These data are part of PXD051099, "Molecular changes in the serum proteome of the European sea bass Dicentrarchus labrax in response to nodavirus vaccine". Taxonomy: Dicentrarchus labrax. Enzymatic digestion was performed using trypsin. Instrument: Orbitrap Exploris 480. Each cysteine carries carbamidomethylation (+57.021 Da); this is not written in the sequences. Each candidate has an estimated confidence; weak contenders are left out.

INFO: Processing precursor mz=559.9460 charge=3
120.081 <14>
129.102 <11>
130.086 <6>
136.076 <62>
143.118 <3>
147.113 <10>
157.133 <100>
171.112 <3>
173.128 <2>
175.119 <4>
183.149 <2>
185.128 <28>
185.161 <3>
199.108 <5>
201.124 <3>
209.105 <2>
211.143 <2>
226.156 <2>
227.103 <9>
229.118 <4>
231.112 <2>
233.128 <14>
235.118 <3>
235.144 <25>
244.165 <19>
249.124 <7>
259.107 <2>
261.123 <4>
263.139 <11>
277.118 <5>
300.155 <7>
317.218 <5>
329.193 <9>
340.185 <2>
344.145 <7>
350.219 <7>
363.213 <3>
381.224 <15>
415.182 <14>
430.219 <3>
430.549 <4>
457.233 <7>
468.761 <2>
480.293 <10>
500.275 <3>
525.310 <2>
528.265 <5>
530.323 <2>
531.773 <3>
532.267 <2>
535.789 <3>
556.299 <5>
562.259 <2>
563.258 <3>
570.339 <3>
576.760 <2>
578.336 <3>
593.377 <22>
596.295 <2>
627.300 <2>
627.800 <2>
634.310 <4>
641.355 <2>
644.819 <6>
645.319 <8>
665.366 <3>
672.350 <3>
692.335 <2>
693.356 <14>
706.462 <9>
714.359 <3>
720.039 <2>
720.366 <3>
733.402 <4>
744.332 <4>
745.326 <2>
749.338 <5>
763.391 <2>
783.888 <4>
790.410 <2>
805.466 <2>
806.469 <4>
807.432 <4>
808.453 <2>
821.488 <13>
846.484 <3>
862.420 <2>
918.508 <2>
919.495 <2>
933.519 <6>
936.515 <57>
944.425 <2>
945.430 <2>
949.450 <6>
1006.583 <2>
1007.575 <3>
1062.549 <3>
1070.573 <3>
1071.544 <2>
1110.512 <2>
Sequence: EFIPEISLDGNKCR (confidence 0.90)
Theoretical neutral mass: 1676.8192 Da
Precursor error: -1.8 ppm
Intensity explained: 10%
Bond coverage: 10 of 13
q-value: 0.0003
Protein: Prothrombin (f2, A0A8C4GZK5)
Position in protein: 247-260
Species: Dicentrarchus labrax
Measured neutral mass: 1676.816 Da
What each peak is: 175.119 -> y1+, 634.310 -> y5+, 749.338 -> y6+, 862.420 -> y7+, 949.450 -> y8+, 1062.549 -> y9+, 531.773 -> y9++, 596.295 -> y10++, 644.819 -> y11++, 430.219 -> y11+++, 277.118 -> b2+, 672.350 -> b12++, 259.107 -> b2-H2O+, 249.124 -> a2+, 120.081 -> immonium F, 645.319 -> y11++ isotope
Probably co-isolated: LGFYEHSLYLQPGR [z=3] - 171.112 -> b2+, 329.193 -> y3+, 570.339 -> y5+, 733.402 -> y6+, 846.484 -> y7+, 933.519 -> y8+, 1070.573 -> y9+